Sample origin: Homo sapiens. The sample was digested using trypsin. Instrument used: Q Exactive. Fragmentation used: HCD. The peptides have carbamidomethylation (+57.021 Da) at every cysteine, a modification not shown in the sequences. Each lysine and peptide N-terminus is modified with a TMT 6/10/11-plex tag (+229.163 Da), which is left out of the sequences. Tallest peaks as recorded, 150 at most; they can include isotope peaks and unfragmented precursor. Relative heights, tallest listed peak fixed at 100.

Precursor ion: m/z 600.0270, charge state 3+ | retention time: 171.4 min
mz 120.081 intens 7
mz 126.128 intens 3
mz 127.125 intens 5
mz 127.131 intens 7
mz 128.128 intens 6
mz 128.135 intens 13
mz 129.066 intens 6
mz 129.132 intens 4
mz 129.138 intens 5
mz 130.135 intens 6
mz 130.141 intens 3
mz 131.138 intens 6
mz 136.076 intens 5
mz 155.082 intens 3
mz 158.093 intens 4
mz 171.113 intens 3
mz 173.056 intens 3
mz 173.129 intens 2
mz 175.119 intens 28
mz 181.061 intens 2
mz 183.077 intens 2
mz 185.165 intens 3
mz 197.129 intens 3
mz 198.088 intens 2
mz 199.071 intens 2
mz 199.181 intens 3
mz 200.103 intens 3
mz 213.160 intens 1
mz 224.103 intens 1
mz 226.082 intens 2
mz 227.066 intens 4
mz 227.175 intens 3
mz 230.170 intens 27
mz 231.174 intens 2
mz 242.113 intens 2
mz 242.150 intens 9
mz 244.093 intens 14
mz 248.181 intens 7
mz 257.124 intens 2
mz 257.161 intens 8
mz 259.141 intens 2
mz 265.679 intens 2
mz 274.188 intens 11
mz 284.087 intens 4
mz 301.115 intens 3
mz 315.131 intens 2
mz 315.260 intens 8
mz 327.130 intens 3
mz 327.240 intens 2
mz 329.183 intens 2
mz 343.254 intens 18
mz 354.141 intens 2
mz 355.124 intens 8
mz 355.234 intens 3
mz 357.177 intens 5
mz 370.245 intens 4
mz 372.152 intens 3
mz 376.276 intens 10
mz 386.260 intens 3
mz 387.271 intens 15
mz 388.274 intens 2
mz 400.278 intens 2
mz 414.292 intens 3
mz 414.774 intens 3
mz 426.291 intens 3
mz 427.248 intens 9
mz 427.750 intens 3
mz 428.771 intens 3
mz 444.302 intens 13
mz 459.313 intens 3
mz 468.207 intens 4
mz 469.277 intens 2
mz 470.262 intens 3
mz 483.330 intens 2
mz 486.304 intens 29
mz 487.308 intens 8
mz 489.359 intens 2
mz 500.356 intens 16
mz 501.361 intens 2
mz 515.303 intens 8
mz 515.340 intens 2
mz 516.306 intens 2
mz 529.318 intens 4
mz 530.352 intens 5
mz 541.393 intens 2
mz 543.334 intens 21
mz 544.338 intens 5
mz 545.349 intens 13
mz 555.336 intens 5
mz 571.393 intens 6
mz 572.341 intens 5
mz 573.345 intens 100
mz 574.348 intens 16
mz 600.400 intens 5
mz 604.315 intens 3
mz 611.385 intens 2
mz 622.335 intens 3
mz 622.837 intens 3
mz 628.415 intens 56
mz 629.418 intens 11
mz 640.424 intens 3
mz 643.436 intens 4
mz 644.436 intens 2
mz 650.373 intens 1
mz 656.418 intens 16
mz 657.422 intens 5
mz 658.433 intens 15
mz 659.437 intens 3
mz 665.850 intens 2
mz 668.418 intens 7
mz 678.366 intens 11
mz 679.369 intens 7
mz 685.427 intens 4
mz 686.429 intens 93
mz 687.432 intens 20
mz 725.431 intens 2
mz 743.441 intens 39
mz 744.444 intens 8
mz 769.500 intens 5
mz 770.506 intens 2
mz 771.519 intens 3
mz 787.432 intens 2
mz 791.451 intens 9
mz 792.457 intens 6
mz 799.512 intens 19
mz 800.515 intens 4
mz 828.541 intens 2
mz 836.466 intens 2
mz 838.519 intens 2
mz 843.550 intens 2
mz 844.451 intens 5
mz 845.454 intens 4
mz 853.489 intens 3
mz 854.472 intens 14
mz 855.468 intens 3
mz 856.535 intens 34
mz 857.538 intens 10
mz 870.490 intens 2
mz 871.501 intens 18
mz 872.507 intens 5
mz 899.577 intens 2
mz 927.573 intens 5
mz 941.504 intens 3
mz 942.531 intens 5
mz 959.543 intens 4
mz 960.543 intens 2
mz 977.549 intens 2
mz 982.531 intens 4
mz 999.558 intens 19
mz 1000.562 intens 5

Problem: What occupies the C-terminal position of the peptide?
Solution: R, that is, arginine.

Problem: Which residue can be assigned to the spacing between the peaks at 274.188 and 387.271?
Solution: Gap: 113.083 | Match: leucine or isoleucine (L/I) | Residue mass: 113.084

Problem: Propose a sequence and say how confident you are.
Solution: LTELLGAQDGALLVR
Match confidence: 99%

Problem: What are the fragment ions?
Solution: 175.119 (y1 +R); 274.188 (y2 +V); 387.271 (y3 +L); 500.356 (y4 +L); 571.393 (y5 +A); 628.415 (y6 +G); 743.441 (y7 +D); 871.501 (y8 +Q); 942.531 (y9 +A); 999.558 (y10 +G); 343.254 (b1 +L); 444.302 (b2 +T); 573.345 (b3 +E); 686.429 (b4 +L); 799.512 (b5 +L); 856.535 (b6 +G); 927.573 (b7 +A); 158.093 (y1-NH3); 257.161 (y2-NH3); 370.245 (y3-NH3); 483.330 (y4-NH3); 611.385 (y6-NH3); 725.431 (y7-H2O); 853.489 (y8-H2O); 854.472 (y8-NH3); 427.248 (y8-H2O 2+); 982.531 (y10-NH3); 426.291 (b2-H2O); 555.336 (b3-H2O); 668.418 (b4-H2O); 838.519 (b6-H2O); 315.260 (a1); 545.349 (a3); 658.433 (a4); 771.519 (a5); 828.541 (a6); 899.577 (a7); 129.066 (internal GA); 171.113 (internal LG); 173.056 (internal DG); 185.165 (internal LV-CO); 199.181 (internal LL-CO); 200.103 (internal AQ); 213.160 (internal LV); 227.175 (internal LL); 242.150 (internal LGA); 244.093 (internal QD); 257.124 (internal GAQ); 301.115 (internal QDG); 315.131 (internal AQD); 355.234 (internal LLGA); 357.177 (internal DGAL); 372.152 (internal GAQD); 230.170 (cleaved tag); 126.128 (reporter); 127.125 (reporter); 127.131 (reporter); 128.128 (reporter); 128.135 (reporter); 129.132 (reporter); 129.138 (reporter); 130.135 (reporter); 130.141 (reporter); 131.138 (reporter); 231.174 (cleaved tag iso1); 388.274 (y3 iso1); 427.750 (y8-H2O 2+ iso1); 501.361 (y4 iso1); 574.348 (b3 iso1); 629.418 (y6 iso1); 659.437 (a4 iso1); 687.432 (b4 iso1); 744.444 (y7 iso1); 800.515 (b5 iso1); 855.468 (y8-NH3 iso1); 857.538 (b6 iso1); 872.507 (y8 iso1); 1000.562 (y10 iso1)

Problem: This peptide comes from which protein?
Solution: Tumor necrosis factor receptor superfamily member 6B (TNFRSF6B, O95407), residues 261 to 275.